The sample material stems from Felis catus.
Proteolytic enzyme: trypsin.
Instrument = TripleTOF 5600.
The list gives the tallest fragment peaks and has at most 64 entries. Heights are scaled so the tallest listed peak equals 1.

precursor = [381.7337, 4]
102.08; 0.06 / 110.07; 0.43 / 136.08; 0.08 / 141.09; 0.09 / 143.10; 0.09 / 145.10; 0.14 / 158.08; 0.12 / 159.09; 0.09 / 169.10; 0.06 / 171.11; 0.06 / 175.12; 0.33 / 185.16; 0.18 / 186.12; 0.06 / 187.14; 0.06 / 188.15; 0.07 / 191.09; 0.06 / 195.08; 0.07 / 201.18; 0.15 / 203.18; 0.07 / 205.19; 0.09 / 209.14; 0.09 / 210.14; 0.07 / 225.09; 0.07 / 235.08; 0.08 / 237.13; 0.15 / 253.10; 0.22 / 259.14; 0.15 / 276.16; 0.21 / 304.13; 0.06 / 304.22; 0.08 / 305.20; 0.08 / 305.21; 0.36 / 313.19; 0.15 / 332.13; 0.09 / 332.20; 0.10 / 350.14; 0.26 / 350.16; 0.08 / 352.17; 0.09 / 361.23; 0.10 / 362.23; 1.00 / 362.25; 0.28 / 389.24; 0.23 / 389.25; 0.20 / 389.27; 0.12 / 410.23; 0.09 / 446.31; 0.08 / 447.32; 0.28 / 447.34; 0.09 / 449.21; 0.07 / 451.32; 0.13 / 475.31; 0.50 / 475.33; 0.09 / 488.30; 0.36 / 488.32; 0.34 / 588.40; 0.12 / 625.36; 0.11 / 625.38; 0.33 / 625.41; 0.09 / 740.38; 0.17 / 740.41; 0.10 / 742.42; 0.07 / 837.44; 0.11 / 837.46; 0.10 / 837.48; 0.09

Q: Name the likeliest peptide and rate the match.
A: [iTRAQ8plex]-GLLVPDHVITR [99%]

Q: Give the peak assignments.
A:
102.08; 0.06 ? / 110.07; 0.43 H immonium / 136.08; 0.08 ? / 141.09; 0.09 ? / 143.10; 0.09 ? / 145.10; 0.14 ? / 158.08; 0.12 ? / 159.09; 0.09 ? / 169.10; 0.06 ? / 171.11; 0.06 ? / 175.12; 0.33 y1 / 185.16; 0.18 ? / 186.12; 0.06 y3-H2O(2+) / 187.14; 0.06 ? / 188.15; 0.07 ? / 191.09; 0.06 ? / 195.08; 0.07 ? / 201.18; 0.15 ? / 203.18; 0.07 ? / 205.19; 0.09 ? / 209.14; 0.09 ? / 210.14; 0.07 ? / 225.09; 0.07 ? / 235.08; 0.08 ? / 237.13; 0.15 ? / 253.10; 0.22 int. DH / 259.14; 0.15 y2-NH3 / 276.16; 0.21 y2 / 304.13; 0.06 ? / 304.22; 0.08 ? / 305.20; 0.08 ? / 305.21; 0.36 intact tag / 313.19; 0.15 y5(2+) / 332.13; 0.09 ? / 332.20; 0.10 ? / 350.14; 0.26 ? / 350.16; 0.08 ? / 352.17; 0.09 ? / 361.23; 0.10 ? / 362.23; 1.00 b1 / 362.25; 0.28 ? / 389.24; 0.23 ? / 389.25; 0.20 y3 / 389.27; 0.12 ? / 410.23; 0.09 y7-H2O(2+) / 446.31; 0.08 ? / 447.32; 0.28 a2 / 447.34; 0.09 ? / 449.21; 0.07 int. VPDH / 451.32; 0.13 ? / 475.31; 0.50 b2 / 475.33; 0.09 ? / 488.30; 0.36 ? / 488.32; 0.34 y4 / 588.40; 0.12 b3 / 625.36; 0.11 ? / 625.38; 0.33 y5 / 625.41; 0.09 ? / 740.38; 0.17 ? / 740.41; 0.10 y6 / 742.42; 0.07 ? / 837.44; 0.11 ? / 837.46; 0.10 y7 / 837.48; 0.09 ?

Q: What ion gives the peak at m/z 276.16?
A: mz=276.16; ion=y2; description=the last 2 residues (TR), charge 1+

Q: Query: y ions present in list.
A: y1, y2, y3, y4, y5, y6 and y7.